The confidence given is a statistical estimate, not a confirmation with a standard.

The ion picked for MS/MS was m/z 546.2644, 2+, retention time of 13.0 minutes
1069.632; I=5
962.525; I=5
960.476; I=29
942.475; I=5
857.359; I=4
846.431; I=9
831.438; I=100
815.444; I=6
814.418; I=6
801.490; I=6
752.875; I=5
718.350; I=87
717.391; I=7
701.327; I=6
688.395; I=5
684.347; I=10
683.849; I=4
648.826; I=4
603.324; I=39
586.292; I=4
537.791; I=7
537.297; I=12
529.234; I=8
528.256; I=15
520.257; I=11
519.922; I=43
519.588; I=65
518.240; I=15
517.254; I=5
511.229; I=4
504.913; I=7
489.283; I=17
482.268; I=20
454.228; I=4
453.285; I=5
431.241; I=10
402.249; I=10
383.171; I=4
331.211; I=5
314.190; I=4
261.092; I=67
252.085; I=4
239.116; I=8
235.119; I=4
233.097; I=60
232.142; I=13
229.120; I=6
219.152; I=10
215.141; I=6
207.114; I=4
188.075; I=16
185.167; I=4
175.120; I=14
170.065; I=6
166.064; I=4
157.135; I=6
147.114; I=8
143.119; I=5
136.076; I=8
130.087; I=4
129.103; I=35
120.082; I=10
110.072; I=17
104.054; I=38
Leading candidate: MEIDNSAVGR, confident, 99%
Mods: none
Chemical formula: C43H74N14O17S
Theoretical neutral mass: 1090.5077 Da
Error: +6.0 ppm
Share of listed intensity explained: 51%
Bond coverage: 9 of 9
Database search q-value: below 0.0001
Protein match: Succinate-CoA ligase (ADP-forming) (DEACI_2821, A0A8S0X6C8)
Taxon: Acididesulfobacillus acetoxydans
Residues whose order the peaks leave open: none
Fragment ions:
| m/z | ion |
|---|---|
| 104.054 | immonium M |
| 175.120 | y1 |
| 229.120 | internal-ID |
| 232.142 | y2 |
| 233.097 | a2 |
| 261.092 | b2 |
| 331.211 | y3 |
| 402.249 | y4 |
| 489.283 | y5 |
| 603.324 | y6 |
| 701.327 | y7-NH3 |
| 718.350 | y7 |
| 814.418 | y8-NH3 |
| 831.438 | y8 |
| 942.475 | y9-H2O |
| 960.476 | y9 |

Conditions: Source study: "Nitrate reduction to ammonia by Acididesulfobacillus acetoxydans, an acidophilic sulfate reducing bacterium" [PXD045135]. Species: Acididesulfobacillus acetoxydans. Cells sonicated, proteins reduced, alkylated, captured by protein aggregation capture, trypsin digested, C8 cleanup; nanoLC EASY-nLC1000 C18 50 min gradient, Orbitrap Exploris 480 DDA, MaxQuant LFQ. The sample: strain: DSM 29876; material: cells; medium: anoxic basal medium with glycerol and yeast extract; time: mid-exponential phase; treatment: nitrate as electron acceptor (20 mM nitrate). Digestion of the proteins employed trypsin. Spectra were acquired by HCD fragmentation; the instrument was Orbitrap Exploris 480.